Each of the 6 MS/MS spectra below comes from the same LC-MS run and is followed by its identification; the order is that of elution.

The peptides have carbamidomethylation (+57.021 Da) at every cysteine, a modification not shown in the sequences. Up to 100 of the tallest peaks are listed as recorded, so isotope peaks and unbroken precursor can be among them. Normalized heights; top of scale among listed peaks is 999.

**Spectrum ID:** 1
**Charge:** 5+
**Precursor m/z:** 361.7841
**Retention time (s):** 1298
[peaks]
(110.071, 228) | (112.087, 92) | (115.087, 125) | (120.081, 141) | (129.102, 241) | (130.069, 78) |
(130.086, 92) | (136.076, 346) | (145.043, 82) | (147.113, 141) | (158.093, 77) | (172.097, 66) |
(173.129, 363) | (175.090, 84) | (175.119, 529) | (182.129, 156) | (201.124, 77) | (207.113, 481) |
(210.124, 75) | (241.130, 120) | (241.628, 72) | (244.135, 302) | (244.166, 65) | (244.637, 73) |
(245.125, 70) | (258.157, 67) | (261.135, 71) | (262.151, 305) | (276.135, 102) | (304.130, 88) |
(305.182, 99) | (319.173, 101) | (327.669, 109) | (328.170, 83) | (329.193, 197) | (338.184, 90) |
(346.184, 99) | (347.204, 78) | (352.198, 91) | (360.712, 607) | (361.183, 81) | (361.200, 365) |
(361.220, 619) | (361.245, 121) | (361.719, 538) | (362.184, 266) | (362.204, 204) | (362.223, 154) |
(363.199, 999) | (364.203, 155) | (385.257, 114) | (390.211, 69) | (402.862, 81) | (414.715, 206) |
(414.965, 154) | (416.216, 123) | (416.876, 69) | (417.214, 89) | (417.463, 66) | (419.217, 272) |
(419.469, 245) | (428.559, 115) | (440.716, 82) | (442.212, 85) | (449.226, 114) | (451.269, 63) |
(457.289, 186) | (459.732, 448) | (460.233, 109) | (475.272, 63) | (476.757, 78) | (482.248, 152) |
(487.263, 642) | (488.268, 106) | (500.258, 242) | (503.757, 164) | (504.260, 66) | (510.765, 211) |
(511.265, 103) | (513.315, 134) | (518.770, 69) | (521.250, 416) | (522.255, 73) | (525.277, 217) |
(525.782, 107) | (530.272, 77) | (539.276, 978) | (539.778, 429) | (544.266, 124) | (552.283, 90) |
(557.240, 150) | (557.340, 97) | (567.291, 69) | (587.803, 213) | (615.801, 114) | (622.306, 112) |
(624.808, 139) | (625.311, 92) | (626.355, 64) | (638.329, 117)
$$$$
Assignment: MATRPPDRPEGPHTSR, probability 99%
Fragment assignments:
| m/z | ion |
|---|---|
| 110.07 | imm. H |
| 112.09 | imm. R-NH3 |
| 158.09 | y(1)-NH3 |
| 175.09 | a(2) |
| 175.12 | y(1) |
| 241.63 | y(4)-H2O^2 |
| 245.13 | y(2)-NH3 |
| 262.15 | y(2) |
| 276.14 | a(3) |
| 304.13 | b(3) |
| 327.67 | b(6)^2 |
| 328.17 | b(6)^2 M+1 |
| 329.19 | internal ATR |
| 346.18 | y(9)^3 |
| 416.88 | y(11)^3 |
| 417.21 | y(11)^3 M+1 |
| 440.72 | y(8)^2 |
| 449.23 | y(12)^3 |
| 482.25 | y(4)-H2O |
| 500.26 | y(4) |
| 518.77 | y(9)^2 |
| 539.28 | b(5)-H2O |
| 544.27 | b(15)^3 |
| 615.80 | y(11)-H2O^2 |
| 624.81 | y(11)^2 |
| 625.31 | y(11)^2 M+1 |

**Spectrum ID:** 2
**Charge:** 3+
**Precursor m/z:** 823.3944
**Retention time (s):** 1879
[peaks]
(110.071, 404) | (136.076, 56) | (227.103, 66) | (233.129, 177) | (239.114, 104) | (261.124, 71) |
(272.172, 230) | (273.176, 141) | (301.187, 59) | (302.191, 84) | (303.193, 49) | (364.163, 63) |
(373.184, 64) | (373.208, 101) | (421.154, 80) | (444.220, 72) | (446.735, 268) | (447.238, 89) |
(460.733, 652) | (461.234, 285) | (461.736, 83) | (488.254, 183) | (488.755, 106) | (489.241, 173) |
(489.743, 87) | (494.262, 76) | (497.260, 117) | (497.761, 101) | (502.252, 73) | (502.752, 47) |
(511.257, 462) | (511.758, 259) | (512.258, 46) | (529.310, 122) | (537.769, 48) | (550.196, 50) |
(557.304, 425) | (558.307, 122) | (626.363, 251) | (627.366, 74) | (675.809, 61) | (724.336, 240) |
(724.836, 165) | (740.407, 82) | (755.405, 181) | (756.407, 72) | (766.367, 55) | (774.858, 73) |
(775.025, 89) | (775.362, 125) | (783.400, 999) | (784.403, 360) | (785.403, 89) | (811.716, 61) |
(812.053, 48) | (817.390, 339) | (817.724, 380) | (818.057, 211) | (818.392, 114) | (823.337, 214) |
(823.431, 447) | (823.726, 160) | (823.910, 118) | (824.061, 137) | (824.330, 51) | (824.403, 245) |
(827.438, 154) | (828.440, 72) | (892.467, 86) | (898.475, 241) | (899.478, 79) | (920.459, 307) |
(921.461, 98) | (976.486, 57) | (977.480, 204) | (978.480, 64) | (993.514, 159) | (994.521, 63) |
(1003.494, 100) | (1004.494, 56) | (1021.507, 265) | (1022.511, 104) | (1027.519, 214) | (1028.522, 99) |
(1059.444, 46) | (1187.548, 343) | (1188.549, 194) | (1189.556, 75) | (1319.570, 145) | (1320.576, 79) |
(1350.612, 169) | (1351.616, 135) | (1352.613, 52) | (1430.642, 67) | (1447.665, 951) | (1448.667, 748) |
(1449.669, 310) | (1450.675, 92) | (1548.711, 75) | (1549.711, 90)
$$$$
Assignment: RSEALPEHTPYCEASNPRPEK, probability 99%
Fragment assignments:
| m/z | ion |
|---|---|
| 110.07 | imm. H |
| 136.08 | imm. Y |
| 227.10 | internal PE |
| 233.13 | internal PY-CO |
| 239.11 | internal HT |
| 261.12 | internal PY |
| 364.16 | internal PEH |
| 373.18 | b(3) |
| 373.21 | y(3) |
| 421.15 | internal PYC |
| 444.22 | b(4) |
| 460.73 | b(8)^2 |
| 461.23 | b(8)^2 M+1 |
| 461.74 | b(8)^2 M+2 |
| 502.25 | b(9)-H2O^2 |
| 502.75 | b(9)-H2O^2 M+1 |
| 511.26 | b(9)^2 |
| 511.76 | b(9)^2 M+1 |
| 512.26 | b(9)^2 M+2 |
| 529.31 | y(4) |
| 550.20 | internal PYCE |
| 557.30 | b(5) |
| 558.31 | b(5) M+1 |
| 626.36 | y(5) |
| 627.37 | y(5) M+1 |
| 675.81 | y(11)^2 |
| 724.34 | y(12)^2 |
| 724.84 | y(12)^2 M+1 |
| 740.41 | y(6) |
| 755.41 | a(7) |
| 756.41 | a(7) M+1 |
| 766.37 | b(7)-NH3 |
| 774.86 | y(13)^2 |
| 775.36 | y(13)^2 M+1 |
| 783.40 | b(7) |
| 784.40 | b(7) M+1 |
| 785.40 | b(7) M+2 |
| 817.39 | p-H2O^3 |
| 817.72 | p-H2O^3 M+1 |
| 818.06 | p-H2O^3 M+2 |
| 818.39 | p-H2O^3 M+3 |
| 827.44 | y(7) |
| 828.44 | y(7) M+1 |
| 892.47 | a(8) |
| 898.48 | y(8) |
| 899.48 | y(8) M+1 |
| 920.46 | b(8) |
| 921.46 | b(8) M+1 |
| 993.51 | a(9) |
| 994.52 | a(9) M+1 |
| 1003.49 | b(9)-H2O |
| 1004.49 | b(9)-H2O M+1 |
| 1021.51 | b(9) |
| 1022.51 | b(9) M+1 |
| 1027.52 | y(9) |
| 1028.52 | y(9) M+1 |
| 1187.55 | y(10) |
| 1188.55 | y(10) M+1 |
| 1189.56 | y(10) M+2 |
| 1350.61 | y(11) |
| 1351.62 | y(11) M+1 |
| 1352.61 | y(11) M+2 |
| 1430.64 | y(12)-NH3 |
| 1447.67 | y(12) |
| 1448.67 | y(12) M+1 |
| 1449.67 | y(12) M+2 |
| 1450.68 | y(12) M+3 |
| 1548.71 | y(13) |
| 1549.71 | y(13) M+1 |

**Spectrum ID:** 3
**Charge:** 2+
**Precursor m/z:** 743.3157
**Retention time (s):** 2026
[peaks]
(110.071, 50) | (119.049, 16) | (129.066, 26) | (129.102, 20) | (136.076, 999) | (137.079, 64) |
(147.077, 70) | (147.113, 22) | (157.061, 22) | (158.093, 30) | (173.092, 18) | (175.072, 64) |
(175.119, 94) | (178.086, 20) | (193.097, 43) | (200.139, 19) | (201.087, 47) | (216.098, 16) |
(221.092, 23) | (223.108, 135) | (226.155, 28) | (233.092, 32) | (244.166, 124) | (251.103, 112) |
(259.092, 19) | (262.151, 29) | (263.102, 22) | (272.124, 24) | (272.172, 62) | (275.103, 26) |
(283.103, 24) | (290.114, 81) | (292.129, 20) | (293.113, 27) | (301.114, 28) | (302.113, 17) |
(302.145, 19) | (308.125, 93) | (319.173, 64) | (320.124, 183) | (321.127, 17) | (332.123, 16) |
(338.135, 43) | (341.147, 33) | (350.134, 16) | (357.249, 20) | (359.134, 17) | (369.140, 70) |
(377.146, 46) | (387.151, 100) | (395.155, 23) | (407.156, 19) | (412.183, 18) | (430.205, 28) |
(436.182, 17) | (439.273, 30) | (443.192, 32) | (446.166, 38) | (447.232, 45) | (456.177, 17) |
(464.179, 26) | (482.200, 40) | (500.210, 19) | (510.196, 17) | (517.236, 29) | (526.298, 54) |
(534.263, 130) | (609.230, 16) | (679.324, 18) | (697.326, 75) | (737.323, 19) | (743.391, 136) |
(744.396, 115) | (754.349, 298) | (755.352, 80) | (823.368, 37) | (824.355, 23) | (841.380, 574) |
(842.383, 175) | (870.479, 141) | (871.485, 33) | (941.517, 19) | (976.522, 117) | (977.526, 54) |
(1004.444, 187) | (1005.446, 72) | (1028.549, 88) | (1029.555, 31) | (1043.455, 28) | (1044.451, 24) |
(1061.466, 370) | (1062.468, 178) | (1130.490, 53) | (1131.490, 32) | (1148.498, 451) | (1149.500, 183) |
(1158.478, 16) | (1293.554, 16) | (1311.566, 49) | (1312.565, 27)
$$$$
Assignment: SSYSGYSGYSQGSR, probability 99%
Fragment assignments:
| m/z | ion |
|---|---|
| 136.08 | imm. Y |
| 137.08 | imm. Y M+1 |
| 147.08 | a(2) |
| 157.06 | b(2)-H2O |
| 158.09 | y(1)-NH3 |
| 175.07 | b(2) |
| 175.12 | y(1) |
| 193.10 | internal GY-CO |
| 216.10 | internal SQ |
| 221.09 | internal GY |
| 223.11 | internal SY-CO |
| 233.09 | internal SY-H2O |
| 251.10 | internal SY |
| 262.15 | y(2) |
| 290.11 | internal YSG-H2O |
| 302.15 | y(3)-NH3 |
| 308.13 | internal YSG |
| 319.17 | y(3) |
| 320.12 | b(3)-H2O |
| 321.13 | b(3)-H2O M+1 |
| 338.14 | b(3) |
| 395.16 | internal SYSG |
| 407.16 | b(4)-H2O |
| 430.21 | y(4)-NH3 |
| 436.18 | internal GYSQ |
| 447.23 | y(4) |
| 464.18 | b(5)-H2O |
| 517.24 | y(5)-NH3 |
| 534.26 | y(5) |
| 697.33 | y(6) |
| 737.32 | y(7)-NH3 |
| 754.35 | y(7) |
| 755.35 | y(7) M+1 |
| 823.37 | y(8)-H2O |
| 824.36 | y(8)-NH3 |
| 841.38 | y(8) |
| 842.38 | y(8) M+1 |
| 1004.44 | y(9) |
| 1005.45 | y(9) M+1 |
| 1043.46 | y(10)-H2O |
| 1044.45 | y(10)-H2O M+1 |
| 1061.47 | y(10) |
| 1062.47 | y(10) M+1 |
| 1130.49 | y(11)-H2O |
| 1131.49 | y(11)-H2O M+1 |
| 1148.50 | y(11) |
| 1149.50 | y(11) M+1 |
| 1293.55 | y(12)-H2O |
| 1311.57 | y(12) |
| 1312.57 | y(12) M+1 |

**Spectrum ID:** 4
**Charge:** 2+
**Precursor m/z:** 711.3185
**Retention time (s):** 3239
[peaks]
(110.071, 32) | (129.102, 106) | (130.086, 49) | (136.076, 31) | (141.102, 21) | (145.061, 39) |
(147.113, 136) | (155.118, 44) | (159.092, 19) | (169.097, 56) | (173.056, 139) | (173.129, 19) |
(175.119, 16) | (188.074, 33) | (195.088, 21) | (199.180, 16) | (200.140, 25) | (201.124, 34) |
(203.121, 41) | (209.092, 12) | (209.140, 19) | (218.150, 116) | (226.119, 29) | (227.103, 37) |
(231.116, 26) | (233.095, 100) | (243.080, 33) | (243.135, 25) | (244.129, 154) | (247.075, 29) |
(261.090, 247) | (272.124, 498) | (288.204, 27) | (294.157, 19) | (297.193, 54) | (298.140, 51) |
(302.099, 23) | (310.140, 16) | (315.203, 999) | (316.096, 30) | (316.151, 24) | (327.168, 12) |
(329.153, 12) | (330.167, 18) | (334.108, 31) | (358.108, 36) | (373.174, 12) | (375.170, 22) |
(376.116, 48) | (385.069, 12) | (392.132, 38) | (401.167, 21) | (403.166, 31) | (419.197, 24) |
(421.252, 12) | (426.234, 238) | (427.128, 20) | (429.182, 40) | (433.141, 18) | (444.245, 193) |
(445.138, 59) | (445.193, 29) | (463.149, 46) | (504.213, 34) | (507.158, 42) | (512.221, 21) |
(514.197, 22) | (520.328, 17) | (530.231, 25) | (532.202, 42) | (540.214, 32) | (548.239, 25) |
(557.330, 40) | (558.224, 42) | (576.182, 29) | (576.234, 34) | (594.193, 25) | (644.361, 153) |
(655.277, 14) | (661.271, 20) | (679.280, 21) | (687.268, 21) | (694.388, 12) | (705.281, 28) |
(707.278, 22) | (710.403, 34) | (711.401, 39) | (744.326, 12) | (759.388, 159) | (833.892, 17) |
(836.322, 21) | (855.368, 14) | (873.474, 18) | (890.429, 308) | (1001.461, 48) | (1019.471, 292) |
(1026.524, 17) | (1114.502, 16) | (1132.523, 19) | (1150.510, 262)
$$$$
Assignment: DGVMEMN[Deamidated]SIEPAK, probability 99%
Fragment assignments:
| m/z | ion |
|---|---|
| 129.10 | y(1)-H2O |
| 130.09 | y(1)-NH3 |
| 141.10 | internal PA-CO |
| 145.06 | a(2) |
| 147.11 | y(1) |
| 169.10 | internal PA |
| 173.06 | b(2) |
| 200.14 | y(2)-H2O |
| 201.12 | y(2)-NH3 |
| 203.12 | internal VM-CO |
| 209.09 | internal EP-H2O |
| 218.15 | y(2) |
| 227.10 | internal EP |
| 231.12 | internal VM |
| 233.10 | internal ME-CO |
| 243.08 | internal ME-H2O |
| 243.14 | internal IE |
| 244.13 | a(3) |
| 247.08 | internal MN[Deamidated] |
| 261.09 | internal ME |
| 272.12 | b(3) |
| 297.19 | y(3)-H2O |
| 298.14 | internal EPA |
| 315.20 | y(3) |
| 316.10 | internal MN[Deamidated]S-H2O |
| 316.15 | internal N[Deamidated]SI |
| 330.17 | internal SIE |
| 334.11 | internal MN[Deamidated]S |
| 358.11 | internal EMN[Deamidated]-H2O |
| 375.17 | a(4) |
| 376.12 | internal EMN[Deamidated] |
| 392.13 | internal MEM |
| 403.17 | b(4) |
| 426.23 | y(4)-H2O |
| 444.25 | y(4) |
| 445.19 | internal N[Deamidated]SIE |
| 463.15 | internal EMN[Deamidated]S |
| 504.21 | a(5) |
| 507.16 | internal MEMN[Deamidated] |
| 514.20 | b(5)-H2O |
| 532.20 | b(5) |
| 557.33 | y(5) |
| 644.36 | y(6) |
| 759.39 | y(7) |
| 890.43 | y(8) |
| 1001.46 | y(9)-H2O |
| 1019.47 | y(9) |
| 1150.51 | y(10) |

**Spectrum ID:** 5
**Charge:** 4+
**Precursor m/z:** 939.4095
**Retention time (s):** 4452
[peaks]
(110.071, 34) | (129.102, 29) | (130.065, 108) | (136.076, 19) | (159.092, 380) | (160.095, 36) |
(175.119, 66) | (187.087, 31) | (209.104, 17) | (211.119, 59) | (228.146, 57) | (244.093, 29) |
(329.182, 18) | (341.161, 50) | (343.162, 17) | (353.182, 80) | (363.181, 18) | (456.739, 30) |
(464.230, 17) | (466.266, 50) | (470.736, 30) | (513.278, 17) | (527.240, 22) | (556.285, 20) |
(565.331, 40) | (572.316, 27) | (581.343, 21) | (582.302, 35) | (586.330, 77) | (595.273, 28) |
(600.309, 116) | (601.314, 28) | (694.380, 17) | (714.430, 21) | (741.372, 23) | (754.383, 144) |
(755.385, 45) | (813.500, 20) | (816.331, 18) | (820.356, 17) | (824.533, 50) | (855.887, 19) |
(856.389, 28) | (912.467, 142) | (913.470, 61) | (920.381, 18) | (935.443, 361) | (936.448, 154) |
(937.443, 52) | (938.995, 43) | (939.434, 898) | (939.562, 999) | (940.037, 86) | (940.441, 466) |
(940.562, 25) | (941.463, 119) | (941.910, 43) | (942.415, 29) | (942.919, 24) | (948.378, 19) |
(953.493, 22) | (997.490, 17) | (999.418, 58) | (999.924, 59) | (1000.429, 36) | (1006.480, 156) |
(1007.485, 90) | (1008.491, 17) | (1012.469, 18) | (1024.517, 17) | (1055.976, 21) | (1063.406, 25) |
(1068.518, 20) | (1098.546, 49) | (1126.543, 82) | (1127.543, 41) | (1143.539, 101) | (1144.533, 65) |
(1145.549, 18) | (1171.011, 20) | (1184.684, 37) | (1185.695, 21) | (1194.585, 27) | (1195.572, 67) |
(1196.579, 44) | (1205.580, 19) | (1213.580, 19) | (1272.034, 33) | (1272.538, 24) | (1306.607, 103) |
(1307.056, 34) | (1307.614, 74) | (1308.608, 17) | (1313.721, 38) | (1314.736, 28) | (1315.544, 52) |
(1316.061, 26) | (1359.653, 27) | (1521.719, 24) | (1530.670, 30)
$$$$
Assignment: ARPSTSPGWWSSDDNLDGDMCIYHAPSGVMTMGR, probability 99%
Fragment assignments:
| m/z | ion |
|---|---|
| 110.07 | imm. H |
| 136.08 | imm. Y |
| 159.09 | imm. W |
| 160.10 | imm. W M+1 |
| 175.12 | y(1) |
| 209.10 | internal HA |
| 211.12 | b(2)-NH3 |
| 228.15 | b(2) |
| 341.16 | internal PGW |
| 343.16 | internal DNL |
| 363.18 | y(3) |
| 464.23 | y(4) |
| 470.74 | b(9)^2 |
| 513.28 | b(5) |
| 527.24 | y(14)^3 |
| 572.32 | a(6) |
| 582.30 | b(6)-H2O |
| 595.27 | y(5) |
| 600.31 | b(6) |
| 601.31 | b(6) M+1 |
| 754.38 | b(8) |
| 755.39 | b(8) M+1 |
| 855.89 | y(15)^2 |
| 856.39 | y(15)^2 M+1 |
| 935.44 | y(9) |
| 936.45 | y(9) M+1 |
| 937.44 | y(9) M+2 |
| 941.91 | y(17)^2 |
| 942.42 | y(17)^2 M+1 |
| 942.92 | y(17)^2 M+2 |
| 999.42 | y(18)^2 |
| 999.92 | y(18)^2 M+1 |
| 1000.43 | y(18)^2 M+2 |
| 1006.48 | y(10) |
| 1007.49 | y(10) M+1 |
| 1008.49 | y(10) M+2 |
| 1055.98 | y(19)^2 |
| 1098.55 | a(10) |
| 1126.54 | b(10) |
| 1127.54 | b(10) M+1 |
| 1143.54 | y(11) |
| 1144.53 | y(11) M+1 |
| 1195.57 | b(11)-H2O |
| 1196.58 | b(11)-H2O M+1 |
| 1213.58 | b(11) |
| 1306.61 | y(12) |
| 1307.61 | y(12) M+1 |
| 1308.61 | y(12) M+2 |
| 1530.67 | b(14) |

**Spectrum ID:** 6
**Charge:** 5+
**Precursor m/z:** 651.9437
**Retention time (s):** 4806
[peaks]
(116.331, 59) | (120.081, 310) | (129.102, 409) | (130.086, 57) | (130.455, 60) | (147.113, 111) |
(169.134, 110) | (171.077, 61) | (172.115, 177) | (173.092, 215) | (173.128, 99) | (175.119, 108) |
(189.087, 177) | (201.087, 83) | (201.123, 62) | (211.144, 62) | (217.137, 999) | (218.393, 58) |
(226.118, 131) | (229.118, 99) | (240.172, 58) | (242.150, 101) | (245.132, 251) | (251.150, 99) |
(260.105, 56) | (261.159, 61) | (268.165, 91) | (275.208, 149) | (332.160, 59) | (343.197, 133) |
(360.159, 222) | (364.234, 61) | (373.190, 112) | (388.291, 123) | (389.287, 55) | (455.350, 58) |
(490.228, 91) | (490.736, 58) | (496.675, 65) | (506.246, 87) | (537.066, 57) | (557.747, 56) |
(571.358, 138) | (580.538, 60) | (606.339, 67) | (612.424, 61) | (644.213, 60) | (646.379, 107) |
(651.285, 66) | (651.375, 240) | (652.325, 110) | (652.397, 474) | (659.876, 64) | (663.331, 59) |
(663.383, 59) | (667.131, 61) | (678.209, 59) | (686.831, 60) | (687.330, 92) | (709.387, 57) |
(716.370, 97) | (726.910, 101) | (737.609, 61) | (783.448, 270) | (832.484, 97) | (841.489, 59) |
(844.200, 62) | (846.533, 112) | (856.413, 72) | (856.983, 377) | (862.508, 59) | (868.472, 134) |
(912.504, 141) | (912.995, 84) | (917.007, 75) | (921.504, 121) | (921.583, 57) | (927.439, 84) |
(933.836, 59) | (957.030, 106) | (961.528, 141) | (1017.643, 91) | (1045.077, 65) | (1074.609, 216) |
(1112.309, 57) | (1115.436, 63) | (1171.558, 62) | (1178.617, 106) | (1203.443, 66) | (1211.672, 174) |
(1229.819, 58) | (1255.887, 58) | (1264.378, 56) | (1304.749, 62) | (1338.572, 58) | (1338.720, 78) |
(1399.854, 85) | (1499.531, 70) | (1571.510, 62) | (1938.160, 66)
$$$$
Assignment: MIDPVKEEASAATAEFLQLHLESVEELKK, probability 99%
Fragment assignments:
| m/z | ion |
|---|---|
| 120.08 | imm. F |
| 129.10 | y(1)-H2O |
| 130.09 | y(1)-NH3 |
| 147.11 | y(1) |
| 173.09 | internal AT |
| 201.09 | internal EA |
| 201.12 | internal ID-CO |
| 217.14 | a(2) |
| 229.12 | internal ID |
| 242.15 | internal LQ |
| 245.13 | b(2) |
| 251.15 | internal LH |
| 261.16 | internal FL |
| 275.21 | y(2) |
| 332.16 | a(3) |
| 360.16 | b(3) |
| 364.23 | internal LHL |
| 388.29 | y(3) |
| 606.34 | y(10)^2 |
| 646.38 | y(5) |
| 663.33 | b(13)-H2O^2 |
| 726.91 | y(12)^2 |
| 783.45 | y(13)^2 |
| 832.48 | y(7) |
| 856.98 | y(14)^2 |
| 912.50 | y(15)-H2O^2 |
| 913.00 | y(15)-NH3^2 |
| 921.50 | y(15)^2 |
| 933.84 | y(25)^3 |
| 957.03 | y(16)^2 |
| 961.53 | y(8) |
| 1074.61 | y(9) |
| 1171.56 | b(11) |
| 1211.67 | y(10) |

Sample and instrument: The analysed material came from Homo sapiens. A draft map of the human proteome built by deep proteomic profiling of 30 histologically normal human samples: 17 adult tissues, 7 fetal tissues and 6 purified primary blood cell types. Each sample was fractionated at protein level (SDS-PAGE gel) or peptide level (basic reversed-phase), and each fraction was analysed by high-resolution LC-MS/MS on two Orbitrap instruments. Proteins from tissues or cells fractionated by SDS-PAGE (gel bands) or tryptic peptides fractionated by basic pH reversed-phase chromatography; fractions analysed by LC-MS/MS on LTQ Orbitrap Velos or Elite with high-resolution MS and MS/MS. The sample: clinical group: histologically normal; time: adult; material: frontal cortex; extract: basic reversed-phase peptide fractionation; method: basic reversed-phase fractionation, LTQ Orbitrap Elite; fraction: 17. Digestion protease: trypsin. The fragments were produced by HCD.